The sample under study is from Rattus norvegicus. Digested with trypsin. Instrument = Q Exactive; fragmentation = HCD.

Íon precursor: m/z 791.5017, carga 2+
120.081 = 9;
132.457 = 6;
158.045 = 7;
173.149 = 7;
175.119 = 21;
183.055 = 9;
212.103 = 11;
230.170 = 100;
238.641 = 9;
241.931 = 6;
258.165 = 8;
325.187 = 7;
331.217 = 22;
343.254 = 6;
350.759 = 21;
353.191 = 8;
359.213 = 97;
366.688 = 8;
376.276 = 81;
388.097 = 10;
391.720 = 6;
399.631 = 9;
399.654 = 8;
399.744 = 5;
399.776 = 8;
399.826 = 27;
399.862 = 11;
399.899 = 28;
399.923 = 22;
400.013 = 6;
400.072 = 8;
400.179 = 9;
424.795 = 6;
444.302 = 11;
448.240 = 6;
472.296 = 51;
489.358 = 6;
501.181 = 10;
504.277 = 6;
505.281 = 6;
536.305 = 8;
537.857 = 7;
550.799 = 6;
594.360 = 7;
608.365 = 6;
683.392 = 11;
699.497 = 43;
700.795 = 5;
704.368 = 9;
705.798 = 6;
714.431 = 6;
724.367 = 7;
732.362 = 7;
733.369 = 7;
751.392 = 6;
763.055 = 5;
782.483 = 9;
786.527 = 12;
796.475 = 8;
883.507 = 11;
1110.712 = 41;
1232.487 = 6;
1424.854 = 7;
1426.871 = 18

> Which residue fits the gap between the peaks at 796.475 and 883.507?
That is a gap of 87.032, so it matches serine (S) (residue mass 87.032).

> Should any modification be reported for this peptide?
Yes. Modification entry: a TMT 6/10/11-plex tag on the N-terminus and a TMT 6/10/11-plex tag on K11.

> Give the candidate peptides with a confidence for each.
[TMT6plex]-ELPGGLSPLLK[TMT6plex], 0.99

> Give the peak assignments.
376.28 is y1 +K[TMT6plex], 489.36 is y2 +L, 699.50 is y4 +PL, 786.53 is y5 +S, 1110.71 is y9, 359.21 is b1 +[TMT6plex]-E, 472.30 is b2 +L, 683.39 is b5 +PGG, 796.48 is b6 +L, 883.51 is b7 +S, 608.37 is b4-H2O, 331.22 is a1, 444.30 is a2, 212.10 is PGG internal, 325.19 is LPGG internal, 230.17 is cleaved tag

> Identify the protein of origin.
Cdc42 effector protein 2 (Cdc42ep2, Q5PQP4), residues 95 to 105.